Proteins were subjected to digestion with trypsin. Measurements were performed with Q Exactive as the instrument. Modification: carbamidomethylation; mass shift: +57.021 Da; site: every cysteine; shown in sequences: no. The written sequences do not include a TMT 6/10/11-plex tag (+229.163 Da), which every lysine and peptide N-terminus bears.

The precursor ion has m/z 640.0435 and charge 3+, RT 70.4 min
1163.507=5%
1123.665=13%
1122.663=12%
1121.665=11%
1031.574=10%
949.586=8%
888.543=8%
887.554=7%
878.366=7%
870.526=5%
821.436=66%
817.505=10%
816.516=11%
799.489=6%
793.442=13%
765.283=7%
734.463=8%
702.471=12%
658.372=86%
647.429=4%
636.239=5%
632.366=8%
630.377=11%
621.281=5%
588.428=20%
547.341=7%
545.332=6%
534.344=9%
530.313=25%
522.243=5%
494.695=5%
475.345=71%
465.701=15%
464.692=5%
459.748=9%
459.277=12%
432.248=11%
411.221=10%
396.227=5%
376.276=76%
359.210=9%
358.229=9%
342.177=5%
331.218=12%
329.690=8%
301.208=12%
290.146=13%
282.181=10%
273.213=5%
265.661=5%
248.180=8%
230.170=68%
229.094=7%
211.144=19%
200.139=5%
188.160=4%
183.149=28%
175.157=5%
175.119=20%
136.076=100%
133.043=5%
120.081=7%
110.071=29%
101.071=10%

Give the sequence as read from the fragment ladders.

The uncharged mass of the precursor at m/z 640.0435 (3+) is 1917.109 Da.

In the y series, reading runs from the C-terminus and begins at water plus a proton (19.018):
y1 376.276: +357.258 = K(+229.16)
y2 475.345: +99.069 = V
y3 588.428: +113.083 = L/I
y4 702.471: +114.043 = N
y5 816.516: +114.045 = N
y6 887.554: +71.038 = A
MH+ - last y ion: 1030.56 = a gap of unknown composition

b series | from N-terminus | start H+ (1.007):
b1 358.229: +357.222 = Q with the terminal +229.16
b2 459.277: +101.048 = T
b3 530.313: +71.036 = A
b4 658.372: +128.059 = Q
b5 821.436: +163.064 = Y
b7 1031.574: +210.138 = a gap that could be L/I + P

Partial sequence: QTAQY[210.138 Da]ANNLVK. L stands for leucine or isoleucine, which have the same mass.

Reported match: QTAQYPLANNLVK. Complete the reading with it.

- PL: calculated 210.137, observed 210.138
The peptide's calculated mass is 1917.109 Da.

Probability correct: 0.99
Labelled peaks:
101.071  imm. Q
136.076  imm. Y
183.149  int(PL-CO)
211.144  int(PL)
229.094  int(NN)
230.170  tag ion
282.181  int(PLA)
342.177  int(NNL)
358.229  b1
376.276  y1
396.227  int(PLAN)
459.277  b2
475.345  y2
530.313  b3
588.428  y3
630.377  a4
658.372  b4
702.471  y4
793.442  a5
799.489  y5-NH3
816.516  y5
821.436  b5
870.526  y6-NH3
887.554  y6
1031.574  b7